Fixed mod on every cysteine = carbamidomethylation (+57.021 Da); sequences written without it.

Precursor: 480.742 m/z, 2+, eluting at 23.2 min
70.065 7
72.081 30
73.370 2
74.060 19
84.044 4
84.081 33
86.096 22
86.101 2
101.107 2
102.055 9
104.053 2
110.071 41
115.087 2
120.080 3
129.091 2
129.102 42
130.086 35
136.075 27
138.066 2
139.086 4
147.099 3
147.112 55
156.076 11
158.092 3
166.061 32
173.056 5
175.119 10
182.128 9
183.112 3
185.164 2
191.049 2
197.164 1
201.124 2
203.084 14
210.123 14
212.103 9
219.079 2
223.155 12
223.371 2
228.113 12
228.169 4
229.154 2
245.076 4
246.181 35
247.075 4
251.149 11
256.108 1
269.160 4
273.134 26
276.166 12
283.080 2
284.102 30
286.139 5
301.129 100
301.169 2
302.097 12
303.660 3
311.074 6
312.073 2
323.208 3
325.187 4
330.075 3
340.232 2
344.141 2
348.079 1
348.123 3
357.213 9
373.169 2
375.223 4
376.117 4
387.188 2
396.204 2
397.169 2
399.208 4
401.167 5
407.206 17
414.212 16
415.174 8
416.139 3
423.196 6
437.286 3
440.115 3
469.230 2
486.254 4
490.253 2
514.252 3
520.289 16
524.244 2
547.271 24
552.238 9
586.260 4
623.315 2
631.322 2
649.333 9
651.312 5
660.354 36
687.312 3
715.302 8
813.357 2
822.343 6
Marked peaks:
147.112 y1 +K
246.181 y2 +V
375.223 y3 +E
490.253 y4 +D
547.271 y5 +G
660.354 y6 +I
399.208 y7++ +H
301.129 b2 +YH
414.212 b3 +I
586.260 b5 +GD
715.302 b6 +E
129.102 y1-H2O
130.086 y1-NH3
228.169 y2-H2O
229.154 y2-NH3
357.213 y3-H2O
396.204 b3-H2O
273.134 a2
687.312 a6
173.056 internal-GD
223.155 internal-HI-CO
245.076 internal-DE
251.149 internal-HI
286.139 internal-IGD
302.097 internal-GDE
344.141 internal-DEV
401.167 internal-GDEV
423.196 internal-HIGD
72.081 immonium V
84.044 immonium E-H2O
84.081 immonium K-NH3
86.096 immonium L/I
101.107 immonium K
102.055 immonium E
110.071 immonium H
136.075 immonium Y
Top candidate: YHIGDEVK
Certainty: 0.99
Molecular formula: C43H65N11O14
Explained intensity: 64%
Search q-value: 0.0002
Protein: Protein RRP5 homolog (PDCD11, Q14690)
Species: Homo sapiens
Neutral mass: 959.469 Da
Order not shown by the fragments: none

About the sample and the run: Species in the dataset: Caenorhabditis elegans and Homo sapiens. The peptides come from proteins digested with trypsin. These are HCD spectra acquired on Q Exactive HF.